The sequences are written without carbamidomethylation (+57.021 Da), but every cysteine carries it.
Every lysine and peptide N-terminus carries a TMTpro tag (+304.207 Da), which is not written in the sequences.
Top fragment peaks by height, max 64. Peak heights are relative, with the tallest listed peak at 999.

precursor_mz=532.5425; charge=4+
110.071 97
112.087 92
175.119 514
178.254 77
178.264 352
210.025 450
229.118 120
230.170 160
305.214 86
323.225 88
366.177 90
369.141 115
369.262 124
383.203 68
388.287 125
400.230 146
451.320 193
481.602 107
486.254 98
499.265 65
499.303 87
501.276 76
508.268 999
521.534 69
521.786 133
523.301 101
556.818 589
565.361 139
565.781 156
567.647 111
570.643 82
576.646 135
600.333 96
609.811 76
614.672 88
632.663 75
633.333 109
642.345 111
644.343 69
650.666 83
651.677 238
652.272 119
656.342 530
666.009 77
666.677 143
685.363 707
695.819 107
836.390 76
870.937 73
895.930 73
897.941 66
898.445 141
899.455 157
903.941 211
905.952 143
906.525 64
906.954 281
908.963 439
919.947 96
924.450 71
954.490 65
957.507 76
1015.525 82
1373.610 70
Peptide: KMEDSSRPSTPQR
Assignment confidence: firm
Modifications: only the fixed ones | Formula: C76[13C]14H153N23[15N]4O29S | Calculated mass: 2126.1399 Da | Precursor error: +0.5 ppm | Explained intensity: 43% | Backbone bonds with an ion: 8 of 12 | Precursor neutral mass: 2126.141 Da | Order taken from the database: M2-E3, S6-R7, P8-S9, P11-Q12
Ions assigned: 112.09 immonium R-NH3; 175.12 y1; 305.21 cleaved tag; 369.26 b1^2+; 383.20 y3-NH3; 400.23 y3; 481.60 b7^3+; 499.27 y9-H2O^2+; 499.30 b3^2+; 501.28 y4; 508.27 y9^2+; 556.82 b4^2+; 565.78 y10^2+; 576.65 b10^3+; 600.33 b5^2+; 651.68 b12^3+; 685.36 y6; 695.82 y12^2+; 1015.53 y9; 1373.61 y12-NH3

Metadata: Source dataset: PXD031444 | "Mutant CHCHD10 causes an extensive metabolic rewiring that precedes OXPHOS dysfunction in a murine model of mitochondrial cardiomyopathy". Sample: Mus musculus. Sample conditions: material: heart. enzyme=trypsin. Peptides were fragmented with HCD and the spectra were recorded on Orbitrap Fusion Lumos.